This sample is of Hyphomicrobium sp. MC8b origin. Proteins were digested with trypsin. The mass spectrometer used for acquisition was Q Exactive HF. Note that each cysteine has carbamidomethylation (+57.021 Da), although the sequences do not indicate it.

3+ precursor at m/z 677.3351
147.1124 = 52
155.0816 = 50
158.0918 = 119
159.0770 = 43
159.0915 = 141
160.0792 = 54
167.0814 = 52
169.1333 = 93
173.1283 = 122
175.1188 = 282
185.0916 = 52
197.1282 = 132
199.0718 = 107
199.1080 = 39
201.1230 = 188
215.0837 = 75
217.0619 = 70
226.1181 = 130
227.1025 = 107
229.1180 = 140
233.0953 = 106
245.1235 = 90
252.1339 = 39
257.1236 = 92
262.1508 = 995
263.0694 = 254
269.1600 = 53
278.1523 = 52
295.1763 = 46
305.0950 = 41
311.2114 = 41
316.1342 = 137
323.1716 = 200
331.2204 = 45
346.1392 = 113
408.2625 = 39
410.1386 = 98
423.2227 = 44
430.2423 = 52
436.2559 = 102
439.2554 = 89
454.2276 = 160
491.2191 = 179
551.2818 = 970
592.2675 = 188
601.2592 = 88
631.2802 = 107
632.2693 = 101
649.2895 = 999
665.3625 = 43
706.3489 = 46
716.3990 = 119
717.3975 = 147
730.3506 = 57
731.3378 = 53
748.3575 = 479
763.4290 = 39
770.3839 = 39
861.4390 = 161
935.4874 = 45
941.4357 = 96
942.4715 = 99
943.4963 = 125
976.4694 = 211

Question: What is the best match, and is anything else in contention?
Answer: MTTVDAPPGAIDIVGTGGDSR, 99%

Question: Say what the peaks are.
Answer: y1+ +R 175.12 | y2+ +S 262.15 | y5+ +GGD 491.22 | y6+ +T 592.27 | y7+ +G 649.29 | y8+ +V 748.36 | y9+ +I 861.44 | y10+ +D 976.47 | b2+ +MT 233.10 | b10+ 941.44 | y1-NH3+ 158.09 | y2-NH3+ 245.12 | y7-H2O+ 631.28 | y8-H2O+ 730.35 | y8-NH3+ 731.34 | b2-H2O+ 215.08 | b3-H2O+ 316.13 | b6-H2O+ 601.26 | internal PG 155.08 | internal GT 159.08 | internal TV-CO 173.13 | internal TV 201.12 | internal PGA 226.12 | internal ID 229.12 | internal PPG 252.13 | internal APPG 323.17 | internal PPGAI 436.26 | internal PGAID 454.23 | internal PPGAID 551.28

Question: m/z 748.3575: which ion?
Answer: The signal at m/z 748.3575 corresponds to y8+, namely the last 8 residues (VGTGGDSR), charge 1+.